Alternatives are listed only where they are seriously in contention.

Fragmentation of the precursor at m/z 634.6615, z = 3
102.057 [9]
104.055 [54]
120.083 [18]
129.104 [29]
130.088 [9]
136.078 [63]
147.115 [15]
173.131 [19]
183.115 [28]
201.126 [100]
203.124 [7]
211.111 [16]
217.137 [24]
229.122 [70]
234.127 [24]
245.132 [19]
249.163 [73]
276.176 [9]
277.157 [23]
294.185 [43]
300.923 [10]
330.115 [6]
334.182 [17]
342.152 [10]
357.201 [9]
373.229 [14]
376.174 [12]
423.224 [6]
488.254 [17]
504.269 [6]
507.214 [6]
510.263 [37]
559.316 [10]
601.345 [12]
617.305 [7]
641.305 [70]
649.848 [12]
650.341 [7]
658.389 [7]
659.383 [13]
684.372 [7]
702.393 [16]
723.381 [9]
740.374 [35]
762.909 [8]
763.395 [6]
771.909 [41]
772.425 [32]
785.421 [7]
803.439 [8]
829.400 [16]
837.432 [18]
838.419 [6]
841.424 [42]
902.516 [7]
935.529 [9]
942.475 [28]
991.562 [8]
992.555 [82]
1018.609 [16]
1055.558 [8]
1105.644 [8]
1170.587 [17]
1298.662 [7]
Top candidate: EVMPFKDLTTVMSEFK
How sure: very high
Elemental formula: C86H136N18O26S2
Theoretical neutral mass: 1900.9315 Da
Precursor error: +16.4 ppm
Intensity explained: 63%
Protein's organism: Brochothrix thermosphacta
Precursor neutral mass: 1900.963 Da
Order not shown by the fragments: E1-V2, S13-E14
Explained peaks:
201.13: a2
229.12: b2
641.31: y5
104.06: imm(M)
294.19: y2
841.42: y7
771.91: y13^2+
510.26: y4
740.37: y6
129.10: y1-H2O
942.48: y8
217.14: int. PF-CO
277.16: y2-NH3
245.13: int. PF
837.43: y14^2+
120.08: imm(F)
1170.59: y10
488.25: int. PFKD
829.40: b7-H2O
702.39: int. PFKDLT
211.11: b2-H2O
147.12: y1
373.23: int. PFK
601.35: int. PFKDL
376.17: int. MPF
649.85: y11^2+
342.15: b3-H2O
130.09: y1-NH3
723.38: y12^2+
276.18: y2-H2O
102.06: a1
762.91: y13-H2O^2+
1055.56: y9
504.27: int. MPFK
763.40: y13-NH3^2+

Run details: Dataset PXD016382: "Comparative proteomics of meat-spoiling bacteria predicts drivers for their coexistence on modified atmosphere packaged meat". Experimental condition: material: bacterial cells; medium: meat simulation medium; time: exponential growth phase. Digestion of the proteins employed trypsin. Spectra were recorded on Q Exactive HF-X using HCD fragmentation.